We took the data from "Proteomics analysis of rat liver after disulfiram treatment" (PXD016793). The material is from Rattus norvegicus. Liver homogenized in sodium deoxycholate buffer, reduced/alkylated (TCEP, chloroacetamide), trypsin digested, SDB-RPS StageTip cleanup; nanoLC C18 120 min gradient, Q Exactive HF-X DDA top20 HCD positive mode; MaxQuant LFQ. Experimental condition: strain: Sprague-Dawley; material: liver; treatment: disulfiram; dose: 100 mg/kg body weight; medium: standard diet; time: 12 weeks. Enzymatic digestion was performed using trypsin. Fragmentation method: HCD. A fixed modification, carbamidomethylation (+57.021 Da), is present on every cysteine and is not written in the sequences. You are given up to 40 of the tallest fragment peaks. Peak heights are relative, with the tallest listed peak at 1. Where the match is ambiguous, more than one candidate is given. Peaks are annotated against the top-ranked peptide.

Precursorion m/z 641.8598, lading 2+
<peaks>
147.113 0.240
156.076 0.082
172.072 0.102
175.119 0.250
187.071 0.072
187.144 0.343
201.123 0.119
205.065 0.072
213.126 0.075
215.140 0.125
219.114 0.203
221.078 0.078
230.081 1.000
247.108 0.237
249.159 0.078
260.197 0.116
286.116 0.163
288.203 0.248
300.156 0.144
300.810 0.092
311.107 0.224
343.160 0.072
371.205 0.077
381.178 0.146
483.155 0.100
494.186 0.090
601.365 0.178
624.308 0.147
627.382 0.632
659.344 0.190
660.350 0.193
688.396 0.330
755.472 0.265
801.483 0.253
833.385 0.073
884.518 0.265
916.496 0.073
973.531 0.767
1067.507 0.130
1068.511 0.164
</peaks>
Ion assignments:
175.119,y1 +R
288.203,y2 +L
627.382,y5 +PLE
755.472,y6 +K
884.518,y7 +E
172.072,b2 +GN
286.116,b3 +N
Likeliest peptide: GNNLEKPLELR - 99%
Modifications: none
Elemental formula: C55H95N17O18
Calculated monoisotopic mass: 1281.7041 Da
Error: +0.7 ppm
Matched intensity: 23%
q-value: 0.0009
Protein's organism: Rattus norvegicus